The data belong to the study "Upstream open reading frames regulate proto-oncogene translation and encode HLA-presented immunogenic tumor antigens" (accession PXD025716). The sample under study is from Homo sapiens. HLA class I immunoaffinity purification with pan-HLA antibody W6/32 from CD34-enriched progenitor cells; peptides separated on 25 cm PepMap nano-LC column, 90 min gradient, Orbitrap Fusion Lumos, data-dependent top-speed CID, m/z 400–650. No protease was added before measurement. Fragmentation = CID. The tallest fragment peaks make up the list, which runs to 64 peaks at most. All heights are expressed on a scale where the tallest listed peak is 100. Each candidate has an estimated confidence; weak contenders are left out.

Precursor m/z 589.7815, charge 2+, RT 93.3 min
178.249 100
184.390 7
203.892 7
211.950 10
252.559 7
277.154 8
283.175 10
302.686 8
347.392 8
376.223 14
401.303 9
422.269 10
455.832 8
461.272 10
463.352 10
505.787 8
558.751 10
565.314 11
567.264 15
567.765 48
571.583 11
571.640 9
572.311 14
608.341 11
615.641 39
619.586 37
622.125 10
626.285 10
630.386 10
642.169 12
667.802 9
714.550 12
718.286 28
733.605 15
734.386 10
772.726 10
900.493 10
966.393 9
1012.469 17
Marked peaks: 718.286 [y6]; 608.341 [b5]; 461.272 [b4]; 277.154 [b2]
What it could be:
  IYAIFGM[Oxidation]SNF: very likely
Explained intensity: 9%; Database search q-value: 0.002; Precursor neutral mass: 1177.548 Da; Residues whose order the peaks leave open: I1-Y2, A3-I4, G6-F10